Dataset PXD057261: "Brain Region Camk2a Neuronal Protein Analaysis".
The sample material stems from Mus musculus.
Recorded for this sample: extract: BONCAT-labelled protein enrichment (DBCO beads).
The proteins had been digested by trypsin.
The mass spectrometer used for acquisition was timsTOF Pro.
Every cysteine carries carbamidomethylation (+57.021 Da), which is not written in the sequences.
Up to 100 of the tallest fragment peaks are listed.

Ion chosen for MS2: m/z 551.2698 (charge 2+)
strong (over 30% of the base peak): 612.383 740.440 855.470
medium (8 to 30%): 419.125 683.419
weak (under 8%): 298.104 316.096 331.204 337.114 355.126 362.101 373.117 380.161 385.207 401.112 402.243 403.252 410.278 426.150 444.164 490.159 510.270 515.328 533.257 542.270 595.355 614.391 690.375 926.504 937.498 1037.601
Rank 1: (fo)-M(ox)ADGAPLAGVR
Confidence: probable, 90%
Alternatives: -
Calculated monoisotopic mass: 1100.5284 Da | Precursor mass error: -3.1 ppm | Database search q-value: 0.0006 | Protein match: Synaptic vesicle glycoprotein 2A (Sv2a, Q9JIS5) | Location: 113-123 | Taxon: Mus musculus | Precursor neutral mass: 1100.525 Da | Stretches of unproven order: G9-R11
Annotated peaks: b3-CH4SO (298.104), y3 (331.204), b4-CH4SO (355.126), b3 (362.101), b4-H2O (401.112), y4 (402.243), b4 (419.125), b5 (490.159), y5 (515.328), parent-H2O²⁺ (542.270), y6-NH3 (595.355), y6 (612.383), y7 (683.419), y8 (740.440), y9 (855.470), y10 (926.504)